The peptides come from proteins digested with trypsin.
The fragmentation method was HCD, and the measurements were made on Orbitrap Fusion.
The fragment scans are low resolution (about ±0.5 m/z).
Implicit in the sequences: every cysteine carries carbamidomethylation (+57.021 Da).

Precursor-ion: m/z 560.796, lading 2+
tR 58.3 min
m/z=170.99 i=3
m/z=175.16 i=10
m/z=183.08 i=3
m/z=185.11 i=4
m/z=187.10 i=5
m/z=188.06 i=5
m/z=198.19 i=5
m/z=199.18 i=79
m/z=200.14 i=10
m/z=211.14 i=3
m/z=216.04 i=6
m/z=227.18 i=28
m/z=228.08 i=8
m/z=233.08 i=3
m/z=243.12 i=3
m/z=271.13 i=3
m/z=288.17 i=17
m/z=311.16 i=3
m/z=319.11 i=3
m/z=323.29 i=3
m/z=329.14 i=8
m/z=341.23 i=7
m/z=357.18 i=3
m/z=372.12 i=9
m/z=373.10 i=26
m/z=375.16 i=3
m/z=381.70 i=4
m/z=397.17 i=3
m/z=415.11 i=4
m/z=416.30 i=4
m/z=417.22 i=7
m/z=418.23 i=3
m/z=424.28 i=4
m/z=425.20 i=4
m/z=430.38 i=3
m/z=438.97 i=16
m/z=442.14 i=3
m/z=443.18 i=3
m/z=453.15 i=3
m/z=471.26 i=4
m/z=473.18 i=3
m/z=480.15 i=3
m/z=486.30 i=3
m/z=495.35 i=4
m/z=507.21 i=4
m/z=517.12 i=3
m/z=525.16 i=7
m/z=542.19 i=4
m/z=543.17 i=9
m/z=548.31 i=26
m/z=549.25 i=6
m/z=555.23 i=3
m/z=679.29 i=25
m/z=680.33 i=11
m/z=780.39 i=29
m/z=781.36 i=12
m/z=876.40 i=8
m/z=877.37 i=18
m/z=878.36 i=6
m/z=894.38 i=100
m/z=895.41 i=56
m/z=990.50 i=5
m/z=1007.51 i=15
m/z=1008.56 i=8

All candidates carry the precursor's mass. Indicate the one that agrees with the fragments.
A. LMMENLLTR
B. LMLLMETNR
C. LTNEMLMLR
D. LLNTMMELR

Answer D: LLNTMMELR.

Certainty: high
Ions assigned: y1 175.16, a2 199.18, b2 227.18, y2-NH3 271.13, y2 288.17, b3-H2O 323.29, b3 341.23, y3 417.22, y3 13C 418.23, b4-H2O 424.28, y4 548.31, y4 13C 549.25, b5-H2O 555.23, y5 679.29, y5 13C 680.33, y6 780.39, y6 13C 781.36, y7-H2O 876.40, y7-NH3 877.37, y7-NH3 13C 878.36, y7 894.38, y7 13C 895.41, y8-NH3 990.50, y8 1007.51, y8 13C 1008.56